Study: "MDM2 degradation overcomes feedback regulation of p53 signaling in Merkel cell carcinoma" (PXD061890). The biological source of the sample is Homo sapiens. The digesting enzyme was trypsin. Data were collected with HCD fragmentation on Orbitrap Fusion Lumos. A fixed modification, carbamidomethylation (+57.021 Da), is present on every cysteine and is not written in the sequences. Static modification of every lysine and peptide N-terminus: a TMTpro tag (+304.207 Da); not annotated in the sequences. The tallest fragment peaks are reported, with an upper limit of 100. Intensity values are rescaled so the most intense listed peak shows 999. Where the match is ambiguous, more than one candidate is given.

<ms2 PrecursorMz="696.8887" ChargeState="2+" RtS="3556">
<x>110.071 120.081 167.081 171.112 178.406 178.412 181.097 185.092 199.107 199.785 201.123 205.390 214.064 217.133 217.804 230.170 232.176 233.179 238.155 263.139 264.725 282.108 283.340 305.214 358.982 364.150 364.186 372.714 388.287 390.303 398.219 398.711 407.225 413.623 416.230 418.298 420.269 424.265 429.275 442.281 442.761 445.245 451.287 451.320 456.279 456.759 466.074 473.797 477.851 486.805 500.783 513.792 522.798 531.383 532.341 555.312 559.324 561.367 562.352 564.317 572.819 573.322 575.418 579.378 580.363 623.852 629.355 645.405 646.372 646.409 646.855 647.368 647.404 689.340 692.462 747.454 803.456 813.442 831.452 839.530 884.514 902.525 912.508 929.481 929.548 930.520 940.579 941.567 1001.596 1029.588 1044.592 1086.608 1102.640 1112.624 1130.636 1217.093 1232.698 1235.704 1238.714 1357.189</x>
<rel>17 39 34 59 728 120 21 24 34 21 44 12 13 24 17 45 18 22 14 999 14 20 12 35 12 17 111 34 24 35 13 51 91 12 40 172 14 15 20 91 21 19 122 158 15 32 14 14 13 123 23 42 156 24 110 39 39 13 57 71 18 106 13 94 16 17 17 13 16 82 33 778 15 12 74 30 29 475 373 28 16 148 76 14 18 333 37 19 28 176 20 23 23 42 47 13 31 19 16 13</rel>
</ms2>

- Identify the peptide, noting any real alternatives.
  LNDPSVVTPF, confident

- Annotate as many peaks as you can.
  120.081	immonium F
167.081	int. PS-H2O
171.112	int. TP-CO
181.097	int. TP-H2O
185.092	int. PS
199.107	int. TP
201.123	int. VT
263.139	y2
305.214	intact tag
364.186	y3
390.303	a1
418.298	b1
445.245	y4-H2O
532.341	b2
629.355	b3-H2O
647.368	b3
803.456	a5
813.442	b5-H2O
831.452	b5
902.525	a6
912.508	b6-H2O
930.520	b6
1001.596	a7
1029.588	b7
1102.640	a8
1112.624	b8-H2O
1130.636	b8

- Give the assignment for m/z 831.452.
  m/z 831.452 represents b5, namely the first 5 residues (LNDPS), charge 1+.

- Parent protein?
  Ankyrin repeat domain-containing protein 27 (ANKRD27, Q96NW4), residues 448 to 457.